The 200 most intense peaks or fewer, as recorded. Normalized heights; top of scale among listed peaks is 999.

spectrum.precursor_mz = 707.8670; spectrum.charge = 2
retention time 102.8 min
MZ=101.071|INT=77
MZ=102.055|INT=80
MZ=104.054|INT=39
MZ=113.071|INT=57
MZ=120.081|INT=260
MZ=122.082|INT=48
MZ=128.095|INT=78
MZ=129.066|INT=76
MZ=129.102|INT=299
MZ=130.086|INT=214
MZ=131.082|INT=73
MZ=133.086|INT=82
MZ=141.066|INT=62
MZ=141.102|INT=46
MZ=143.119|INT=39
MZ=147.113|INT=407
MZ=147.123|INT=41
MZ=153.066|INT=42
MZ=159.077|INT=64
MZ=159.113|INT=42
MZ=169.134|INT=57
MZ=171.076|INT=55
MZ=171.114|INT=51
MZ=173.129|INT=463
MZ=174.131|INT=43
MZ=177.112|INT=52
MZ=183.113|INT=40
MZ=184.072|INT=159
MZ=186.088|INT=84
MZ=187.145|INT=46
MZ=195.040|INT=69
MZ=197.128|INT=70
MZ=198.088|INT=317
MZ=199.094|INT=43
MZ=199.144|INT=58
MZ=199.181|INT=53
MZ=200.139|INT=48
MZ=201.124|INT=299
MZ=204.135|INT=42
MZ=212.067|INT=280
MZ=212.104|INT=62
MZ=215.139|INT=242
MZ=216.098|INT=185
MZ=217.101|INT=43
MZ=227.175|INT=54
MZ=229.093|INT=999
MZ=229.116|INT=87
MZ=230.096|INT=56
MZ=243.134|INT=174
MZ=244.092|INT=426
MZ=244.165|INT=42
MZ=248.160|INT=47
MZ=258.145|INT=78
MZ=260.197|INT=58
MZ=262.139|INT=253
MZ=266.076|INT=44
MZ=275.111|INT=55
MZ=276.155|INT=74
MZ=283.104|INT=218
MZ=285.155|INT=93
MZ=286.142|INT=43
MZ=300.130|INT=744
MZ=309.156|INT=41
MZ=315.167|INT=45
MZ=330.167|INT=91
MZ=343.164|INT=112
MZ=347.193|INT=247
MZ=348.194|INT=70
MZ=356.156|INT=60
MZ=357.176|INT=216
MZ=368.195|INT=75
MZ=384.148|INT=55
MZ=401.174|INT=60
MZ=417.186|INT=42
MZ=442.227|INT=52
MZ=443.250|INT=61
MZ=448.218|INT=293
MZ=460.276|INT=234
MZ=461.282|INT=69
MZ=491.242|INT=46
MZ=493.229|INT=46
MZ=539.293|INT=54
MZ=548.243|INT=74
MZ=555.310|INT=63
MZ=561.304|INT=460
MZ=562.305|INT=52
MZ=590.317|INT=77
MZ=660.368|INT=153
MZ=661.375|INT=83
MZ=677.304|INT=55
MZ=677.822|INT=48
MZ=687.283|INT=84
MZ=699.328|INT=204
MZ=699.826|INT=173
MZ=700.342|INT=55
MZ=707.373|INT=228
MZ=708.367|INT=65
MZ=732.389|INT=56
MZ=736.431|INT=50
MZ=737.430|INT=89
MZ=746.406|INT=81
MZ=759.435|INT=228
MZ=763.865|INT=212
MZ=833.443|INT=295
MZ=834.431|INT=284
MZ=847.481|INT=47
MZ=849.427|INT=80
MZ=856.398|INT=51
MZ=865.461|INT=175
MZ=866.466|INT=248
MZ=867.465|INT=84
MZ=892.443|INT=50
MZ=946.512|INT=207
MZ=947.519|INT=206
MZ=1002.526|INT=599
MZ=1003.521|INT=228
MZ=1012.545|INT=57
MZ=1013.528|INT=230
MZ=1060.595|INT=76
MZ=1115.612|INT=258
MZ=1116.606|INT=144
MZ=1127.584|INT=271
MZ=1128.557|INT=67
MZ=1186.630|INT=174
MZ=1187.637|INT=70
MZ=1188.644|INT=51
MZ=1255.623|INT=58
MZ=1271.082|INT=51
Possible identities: {"NNALN[+0.9840]QVVLWDK": "65%", "NNALNQ[+0.9840]VVLWDK": "35%"}
Organism: Homo sapiens
Peak annotations under the best match: imm(Q) (101.071), y1-H2O+ (129.102), y1-NH3+ (130.086), y1+ (147.113), b2-NH3+ (212.067), b2+ (229.093), b2+ isotope (230.096), y2+ (262.139), b3-NH3+ (283.104), b3+ (300.130), internal-LN[+0.9840]Q (357.176), internal-N[+0.9840]QVV (442.227), y3+ (448.218), y4+ (561.304), y4+ isotope (562.305), y5+ (660.368), y5+ isotope (661.375), y6+ (759.435), y8+ (1002.526), y8+ isotope (1003.521), y9+ (1115.612), y9+ isotope (1116.606), y10+ (1186.630), y10+ isotope (1187.637), y10+ 2nd isotope (1188.644)

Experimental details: Sample origin: Homo sapiens. Sample details: method: Q Exactive, LC-MS/MS. Proteins were subjected to digestion with trypsin. The technique used to fragment the peptides was HCD.